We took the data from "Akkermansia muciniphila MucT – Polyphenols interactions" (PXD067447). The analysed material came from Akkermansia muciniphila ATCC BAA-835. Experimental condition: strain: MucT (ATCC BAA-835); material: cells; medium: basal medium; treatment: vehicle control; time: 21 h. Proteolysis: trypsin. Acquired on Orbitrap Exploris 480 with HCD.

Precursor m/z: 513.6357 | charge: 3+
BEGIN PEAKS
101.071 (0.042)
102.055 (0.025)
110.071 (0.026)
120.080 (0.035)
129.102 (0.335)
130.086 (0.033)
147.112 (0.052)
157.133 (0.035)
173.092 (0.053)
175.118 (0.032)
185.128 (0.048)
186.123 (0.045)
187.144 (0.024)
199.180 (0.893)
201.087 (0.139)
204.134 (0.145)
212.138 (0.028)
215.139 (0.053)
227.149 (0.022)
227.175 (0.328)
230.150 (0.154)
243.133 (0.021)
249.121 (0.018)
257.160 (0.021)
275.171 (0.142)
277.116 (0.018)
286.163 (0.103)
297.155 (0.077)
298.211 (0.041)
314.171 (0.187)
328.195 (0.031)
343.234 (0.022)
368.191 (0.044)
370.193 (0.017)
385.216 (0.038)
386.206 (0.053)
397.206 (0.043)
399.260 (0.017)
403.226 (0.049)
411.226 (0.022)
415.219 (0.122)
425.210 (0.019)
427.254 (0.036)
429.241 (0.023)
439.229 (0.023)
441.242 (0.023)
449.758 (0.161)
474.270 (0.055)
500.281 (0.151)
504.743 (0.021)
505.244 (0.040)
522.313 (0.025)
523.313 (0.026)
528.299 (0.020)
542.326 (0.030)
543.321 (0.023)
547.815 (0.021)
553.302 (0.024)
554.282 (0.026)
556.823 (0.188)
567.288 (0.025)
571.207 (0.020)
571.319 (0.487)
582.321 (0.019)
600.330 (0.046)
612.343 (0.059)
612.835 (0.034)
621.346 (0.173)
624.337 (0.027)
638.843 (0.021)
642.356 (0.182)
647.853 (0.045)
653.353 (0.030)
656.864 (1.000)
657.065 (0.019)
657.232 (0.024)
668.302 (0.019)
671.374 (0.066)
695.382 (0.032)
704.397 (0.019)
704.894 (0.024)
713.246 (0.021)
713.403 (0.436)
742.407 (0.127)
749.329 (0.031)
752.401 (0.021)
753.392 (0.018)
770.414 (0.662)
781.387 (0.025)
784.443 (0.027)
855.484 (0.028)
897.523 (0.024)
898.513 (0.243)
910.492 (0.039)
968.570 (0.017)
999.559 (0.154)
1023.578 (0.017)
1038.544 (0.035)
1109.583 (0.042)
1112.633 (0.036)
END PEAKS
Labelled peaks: 101.07 is immonium Q | 102.06 is immonium E | 129.10 is y_1-H2O | 130.09 is y_1-NH3 | 147.11 is y_1 | 157.13 is int(LA-CO) | 173.09 is int(AE-CO) | 185.13 is int(LA) | 186.12 is y_2-H2O | 187.14 is int(LT-CO) | 199.18 is a_2 | 201.09 is int(AE) | 204.13 is y_2 | 212.14 is int(TK-H2O) | 215.14 is int(LT) | 227.18 is b_2 | 230.15 is int(TK) | 243.13 is int(EL) | 257.16 is y_3-H2O | 275.17 is y_3 | 286.16 is y_6^2 | 297.16 is int(PAQ) | 298.21 is b_3 | 314.17 is int(LAE) | 328.20 is int(KGAA) | 343.23 is int(LTK) | 368.19 is int(APAQ) | 385.22 is y_4-H2O | 386.21 is y_4-NH3 | 399.26 is a_4 | 403.23 is y_4 | 415.22 is int(AELT) | 427.25 is b_4 | 441.24 is y_10-NH3^2 | 449.76 is y_10^2 | 474.27 is y_5 | 500.28 is y_11^2 | 547.82 is y_12-H2O^2 | 556.82 is y_12^2 | 571.32 is y_6 | 612.34 is y_13-H2O^2 | 612.84 is y_13-NH3^2 | 621.35 is y_13^2 | 642.36 is y_7 | 647.85 is y_14-H2O^2 | 656.86 is y_14^2 | 704.40 is y_15-H2O^2 | 704.89 is y_15-NH3^2 | 753.39 is y_9-NH3 | 770.41 is y_9 | 898.51 is y_10 | 968.57 is b_10 | 999.56 is y_11 | 1112.63 is y_12
Putative peptide: LLAELTKGAAPAQAGK
P(correct): 99%
Theoretical neutral mass: 1537.8828 Da; Intensity explained: 80%; Taxon: Akkermansia muciniphila; Measured neutral mass: 1537.885 Da